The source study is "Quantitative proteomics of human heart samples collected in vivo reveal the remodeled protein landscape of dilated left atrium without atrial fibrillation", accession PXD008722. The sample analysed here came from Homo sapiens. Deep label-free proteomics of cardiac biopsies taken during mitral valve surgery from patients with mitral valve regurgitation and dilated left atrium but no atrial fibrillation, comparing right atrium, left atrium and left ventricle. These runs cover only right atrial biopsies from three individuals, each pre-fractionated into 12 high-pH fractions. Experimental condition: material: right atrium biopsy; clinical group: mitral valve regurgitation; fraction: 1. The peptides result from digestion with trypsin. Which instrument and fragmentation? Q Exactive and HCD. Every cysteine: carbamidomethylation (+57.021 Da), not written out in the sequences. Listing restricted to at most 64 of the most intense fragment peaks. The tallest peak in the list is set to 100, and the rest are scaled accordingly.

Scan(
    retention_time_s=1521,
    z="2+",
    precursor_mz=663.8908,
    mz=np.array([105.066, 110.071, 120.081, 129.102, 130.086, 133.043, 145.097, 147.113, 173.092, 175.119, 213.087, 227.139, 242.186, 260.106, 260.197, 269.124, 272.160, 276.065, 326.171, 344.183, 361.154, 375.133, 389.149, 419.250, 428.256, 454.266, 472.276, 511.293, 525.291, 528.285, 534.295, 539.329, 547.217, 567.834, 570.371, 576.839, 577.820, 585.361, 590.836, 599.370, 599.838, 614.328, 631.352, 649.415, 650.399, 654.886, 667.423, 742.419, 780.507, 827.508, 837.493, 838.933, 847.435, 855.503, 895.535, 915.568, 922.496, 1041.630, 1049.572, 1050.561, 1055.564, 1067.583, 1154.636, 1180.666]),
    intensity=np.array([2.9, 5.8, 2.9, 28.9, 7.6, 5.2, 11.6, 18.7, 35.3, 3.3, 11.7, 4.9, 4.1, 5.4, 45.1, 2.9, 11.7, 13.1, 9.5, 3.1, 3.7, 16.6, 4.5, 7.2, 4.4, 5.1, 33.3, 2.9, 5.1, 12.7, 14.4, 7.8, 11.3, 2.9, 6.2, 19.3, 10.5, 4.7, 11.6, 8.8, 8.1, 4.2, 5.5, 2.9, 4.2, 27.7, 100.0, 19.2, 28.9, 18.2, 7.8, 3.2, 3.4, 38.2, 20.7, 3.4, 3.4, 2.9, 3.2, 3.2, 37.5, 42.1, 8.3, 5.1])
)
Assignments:
260.20 → y2
1067.58 → b10
855.50 → b8
472.28 → y4
129.10 → y1-H2O
654.89 → precursor-H2O(2+)
742.42 → b7
147.11 → y1
827.51 → a8
534.30 → b10(2+)
590.84 → b11(2+)
326.17 → internal LPD
599.37 → y11(2+)
837.49 → b8-H2O
130.09 → y1-NH3
419.25 → b8-H2O(2+)
525.29 → b10-H2O(2+)
1180.67 → b11
454.27 → y4-H2O
585.36 → y5
428.26 → b8(2+)
614.33 → b6
242.19 → y2-H2O
1049.57 → b10-H2O
1050.56 → b10-NH3
1041.63 → y10
269.12 → b2-NH3
Interpretation: ERAGLSKLPDLK
How sure: almost certain, 99%
Modified residues: none
Error: +0.3 ppm
Protein match: Mitochondrial import receptor subunit TOM20 homolog (TOMM20, Q15388)
Protein's organism: Homo sapiens
Measured neutral mass: 1325.767 Da
Stretches of unproven order: A3-S6, P9-D10
Likely interfering peptide: TAVCDIPPRGLK, charge 2, m/z 663.86; its peaks: b2 173.09, b3 272.16, b5 547.22, y5 570.37, y6 667.42, y7 780.51, y8 895.54, y9 1055.56, y10 1154.64